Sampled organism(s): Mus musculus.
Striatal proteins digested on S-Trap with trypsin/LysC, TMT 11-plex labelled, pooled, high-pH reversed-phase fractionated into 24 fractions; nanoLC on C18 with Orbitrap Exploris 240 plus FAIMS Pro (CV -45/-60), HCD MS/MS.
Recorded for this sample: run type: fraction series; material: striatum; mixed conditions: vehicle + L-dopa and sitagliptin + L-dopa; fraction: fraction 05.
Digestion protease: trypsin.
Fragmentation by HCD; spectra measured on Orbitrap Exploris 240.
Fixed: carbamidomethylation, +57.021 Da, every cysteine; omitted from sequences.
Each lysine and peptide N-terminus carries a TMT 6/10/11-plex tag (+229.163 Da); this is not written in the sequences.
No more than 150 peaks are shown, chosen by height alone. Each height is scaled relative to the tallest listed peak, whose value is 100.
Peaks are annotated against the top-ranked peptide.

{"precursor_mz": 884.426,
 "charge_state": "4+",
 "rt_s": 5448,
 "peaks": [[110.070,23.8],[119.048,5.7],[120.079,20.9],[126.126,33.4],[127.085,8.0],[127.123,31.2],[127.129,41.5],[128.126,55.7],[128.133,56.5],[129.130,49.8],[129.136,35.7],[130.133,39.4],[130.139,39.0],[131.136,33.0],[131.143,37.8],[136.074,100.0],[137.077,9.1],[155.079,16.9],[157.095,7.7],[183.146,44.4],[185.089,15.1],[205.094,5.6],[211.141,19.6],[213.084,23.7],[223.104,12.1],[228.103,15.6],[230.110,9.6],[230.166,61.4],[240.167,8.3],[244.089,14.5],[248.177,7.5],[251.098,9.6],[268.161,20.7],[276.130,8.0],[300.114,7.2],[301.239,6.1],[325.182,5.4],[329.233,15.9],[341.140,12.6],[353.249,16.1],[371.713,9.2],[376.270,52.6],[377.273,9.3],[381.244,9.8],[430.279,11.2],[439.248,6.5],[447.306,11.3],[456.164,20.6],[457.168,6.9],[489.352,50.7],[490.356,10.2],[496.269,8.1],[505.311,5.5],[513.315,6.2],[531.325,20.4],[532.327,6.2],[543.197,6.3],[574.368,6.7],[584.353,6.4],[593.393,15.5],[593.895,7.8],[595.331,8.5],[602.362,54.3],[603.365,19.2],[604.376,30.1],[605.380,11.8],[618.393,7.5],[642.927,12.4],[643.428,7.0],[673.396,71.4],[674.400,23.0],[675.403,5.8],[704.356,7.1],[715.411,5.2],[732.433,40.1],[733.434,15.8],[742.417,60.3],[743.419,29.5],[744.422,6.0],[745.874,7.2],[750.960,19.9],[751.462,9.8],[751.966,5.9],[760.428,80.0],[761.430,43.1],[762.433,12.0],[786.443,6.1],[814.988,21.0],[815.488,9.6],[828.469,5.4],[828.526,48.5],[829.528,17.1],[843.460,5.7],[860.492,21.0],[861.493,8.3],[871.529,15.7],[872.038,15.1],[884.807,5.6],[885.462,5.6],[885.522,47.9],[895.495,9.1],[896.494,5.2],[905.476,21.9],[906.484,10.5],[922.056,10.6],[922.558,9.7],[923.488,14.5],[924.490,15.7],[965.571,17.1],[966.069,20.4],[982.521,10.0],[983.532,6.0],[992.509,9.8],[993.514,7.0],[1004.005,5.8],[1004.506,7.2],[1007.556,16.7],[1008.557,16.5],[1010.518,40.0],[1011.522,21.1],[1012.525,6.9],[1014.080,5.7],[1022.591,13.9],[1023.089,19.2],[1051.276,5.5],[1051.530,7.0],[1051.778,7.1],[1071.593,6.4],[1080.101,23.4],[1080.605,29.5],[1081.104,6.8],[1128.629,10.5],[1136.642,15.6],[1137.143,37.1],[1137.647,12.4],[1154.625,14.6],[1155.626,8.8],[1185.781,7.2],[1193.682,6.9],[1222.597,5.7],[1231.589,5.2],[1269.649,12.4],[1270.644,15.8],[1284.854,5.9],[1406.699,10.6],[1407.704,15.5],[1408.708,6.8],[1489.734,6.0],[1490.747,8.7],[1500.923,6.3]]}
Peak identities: 376.270 y1 +K | 489.352 y2 +L | 604.376 y3 +D | 732.433 y4 +Q | 860.492 y5 +Q | 1007.556 y6 +F | 1154.625 y7 +F | 1269.649 y8 +D | 1406.699 y9 +H | 329.233 b1 +V | 430.279 b2 +T | 531.325 b3 +T | 602.362 b4 +A | 673.396 b5 +A | 760.428 b6 +S | 923.488 b7 +Y | 1010.518 b8 +S | 1222.597 b10 +PD | 715.411 y4-NH3 | 843.460 y5-NH3 | 1489.734 y10-CH4SO | 513.315 b3-H2O | 584.353 b4-H2O | 742.417 b6-H2O | 905.476 b7-H2O | 992.509 b8-H2O | 301.239 a1 | 574.368 a4 | 895.495 a7 | 982.521 a8 | 157.095 SP-CO internal | 185.089 SP internal | 205.094 GF internal | 213.084 PD internal | 223.104 SY-CO internal | 230.110 AAS internal | 244.089 DQ internal | 251.098 SY internal | 276.130 FQ internal | 300.114 SPD internal | 341.140 PDQ internal | 456.164 PDQD internal | 110.070 immonium H | 120.079 immonium F | 136.074 immonium Y | 230.166 cleaved tag | 126.126 tag reporter | 127.123 tag reporter | 127.129 tag reporter | 128.126 tag reporter | 128.133 tag reporter | 129.130 tag reporter | 129.136 tag reporter | 130.133 tag reporter | 130.139 tag reporter | 131.136 tag reporter | 131.143 tag reporter | 137.077 immonium Y iso1 | 377.273 y1 iso1 | 457.168 PDQD internal iso1 | 490.356 y2 iso1 | 532.327 b3 iso1 | 603.365 b4 iso1 | 605.380 y3 iso1 | 674.400 b5 iso1 | 675.403 b5 iso2 | 733.434 y4 iso1 | 743.419 b6-H2O iso1 | 744.422 b6-H2O iso2 | 761.430 b6 iso1 | 762.433 b6 iso2 | 861.493 y5 iso1 | 896.494 a7 iso1 | 906.484 b7-H2O iso1 | 924.490 b7 iso1 | 983.532 a8 iso1 | 993.514 b8-H2O iso1 | 1008.557 y6 iso1 | 1011.522 b8 iso1 | 1012.525 b8 iso2 | 1155.626 y7 iso1 | 1270.644 y8 iso1 | 1407.704 y9 iso1 | 1408.708 y9 iso2 | 1490.747 y10-CH4SO iso1
First choice: VTTAASYSPDQDAGFLQM[+15.9949]HDFFQQDLK, secure, 99%
Elemental formula: C152[13C]8H238N36[15N]2O50S; Calculated mass: 3533.7179 Da; Taxon: Mus musculus; Precursor neutral mass: 3533.675 Da; Residues whose order the peaks leave open: P9-D10, Q11-M18